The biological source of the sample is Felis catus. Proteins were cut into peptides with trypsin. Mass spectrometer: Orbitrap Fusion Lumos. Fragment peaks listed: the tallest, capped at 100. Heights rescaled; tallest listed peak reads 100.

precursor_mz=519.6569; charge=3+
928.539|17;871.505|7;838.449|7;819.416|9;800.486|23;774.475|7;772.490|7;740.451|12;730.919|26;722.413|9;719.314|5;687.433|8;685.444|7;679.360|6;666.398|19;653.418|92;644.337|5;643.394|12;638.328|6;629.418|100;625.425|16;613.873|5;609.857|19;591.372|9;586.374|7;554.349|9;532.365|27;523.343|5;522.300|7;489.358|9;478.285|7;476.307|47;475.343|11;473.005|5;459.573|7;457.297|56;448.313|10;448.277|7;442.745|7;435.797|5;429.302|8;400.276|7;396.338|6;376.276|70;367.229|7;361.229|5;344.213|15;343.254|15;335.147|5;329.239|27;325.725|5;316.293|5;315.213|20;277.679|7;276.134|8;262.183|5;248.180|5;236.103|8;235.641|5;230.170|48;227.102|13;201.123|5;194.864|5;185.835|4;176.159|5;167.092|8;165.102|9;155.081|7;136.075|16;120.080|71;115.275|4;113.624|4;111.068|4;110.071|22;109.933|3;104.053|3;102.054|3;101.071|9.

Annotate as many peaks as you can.
y1 +K[+229.1629]: 376.276
y2 +V: 475.343
y3 +G: 532.365
y4 +P: 629.418
y4++: 315.213
b1 +[+229.1629]-N: 344.213
b2 +L: 457.297
b3 +P: 554.349
b4 +V: 653.418
b5 +F: 800.486
b6 +Q: 928.539
y5-NH3: 740.451
a2: 429.302
a4: 625.425
a5: 772.490
int(PG): 155.081
int(FQ): 276.134
immonium Q: 101.071
immonium F: 120.080
whole tag: 230.170

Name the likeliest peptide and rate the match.
1. [+229.1629]-NLPVFQPGVK[+229.1629] (high, 99%)